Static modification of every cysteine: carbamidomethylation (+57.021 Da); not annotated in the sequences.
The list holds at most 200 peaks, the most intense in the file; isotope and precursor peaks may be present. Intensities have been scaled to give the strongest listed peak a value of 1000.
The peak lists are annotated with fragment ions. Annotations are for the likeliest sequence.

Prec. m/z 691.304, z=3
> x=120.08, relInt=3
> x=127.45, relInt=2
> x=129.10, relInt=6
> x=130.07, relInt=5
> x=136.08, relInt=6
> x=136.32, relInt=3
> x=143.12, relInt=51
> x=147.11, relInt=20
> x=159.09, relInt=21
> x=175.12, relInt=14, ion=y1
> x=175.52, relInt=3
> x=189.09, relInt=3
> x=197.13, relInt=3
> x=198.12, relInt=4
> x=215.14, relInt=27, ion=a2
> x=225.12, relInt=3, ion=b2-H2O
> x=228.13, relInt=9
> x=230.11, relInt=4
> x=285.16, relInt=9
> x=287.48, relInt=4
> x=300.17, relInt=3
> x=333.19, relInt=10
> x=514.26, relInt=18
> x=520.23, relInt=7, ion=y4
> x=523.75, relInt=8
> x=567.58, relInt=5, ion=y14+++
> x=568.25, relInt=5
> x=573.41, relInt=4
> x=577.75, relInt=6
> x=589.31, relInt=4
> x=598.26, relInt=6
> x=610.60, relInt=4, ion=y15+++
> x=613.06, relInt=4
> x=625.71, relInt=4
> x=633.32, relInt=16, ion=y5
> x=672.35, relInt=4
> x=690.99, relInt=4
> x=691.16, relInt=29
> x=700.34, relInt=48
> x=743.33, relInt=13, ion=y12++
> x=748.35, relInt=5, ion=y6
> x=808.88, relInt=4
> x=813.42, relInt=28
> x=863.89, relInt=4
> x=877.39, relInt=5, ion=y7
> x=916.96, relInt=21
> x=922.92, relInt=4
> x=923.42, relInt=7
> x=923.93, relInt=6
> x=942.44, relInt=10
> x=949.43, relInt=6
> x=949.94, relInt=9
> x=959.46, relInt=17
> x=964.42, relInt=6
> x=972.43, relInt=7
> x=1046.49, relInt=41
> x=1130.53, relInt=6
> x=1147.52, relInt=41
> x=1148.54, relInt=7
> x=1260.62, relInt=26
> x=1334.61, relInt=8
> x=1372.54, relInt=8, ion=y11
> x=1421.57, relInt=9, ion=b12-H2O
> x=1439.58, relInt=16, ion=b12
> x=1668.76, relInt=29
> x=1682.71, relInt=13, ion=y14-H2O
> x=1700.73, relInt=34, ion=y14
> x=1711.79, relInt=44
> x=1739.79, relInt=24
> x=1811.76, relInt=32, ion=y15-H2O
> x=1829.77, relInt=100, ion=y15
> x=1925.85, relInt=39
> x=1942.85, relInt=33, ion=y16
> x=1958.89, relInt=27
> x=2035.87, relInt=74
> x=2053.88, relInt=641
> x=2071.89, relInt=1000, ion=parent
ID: ELESQISELQEDLESER with a calcium ion in place of two protons (+37.947 Da) (unlocalised)
Reliability: 40%
Other contenders: none of these 60%
Measured neutral mass: 2070.890 Da

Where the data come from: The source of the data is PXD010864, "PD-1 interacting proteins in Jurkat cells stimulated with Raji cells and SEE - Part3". The analysed material came from Homo sapiens. Sample conditions: strain: Jurkat T cells with Raji B cells; material: cell lysate; extract: Strep-Tactin affinity purification of PD-1 complexes. Cleaved with trypsin. The mass spectrometer used for acquisition was Orbitrap Fusion Lumos. Where isotope peaks gave a fragment's charge, it was converted to its singly charged m/z.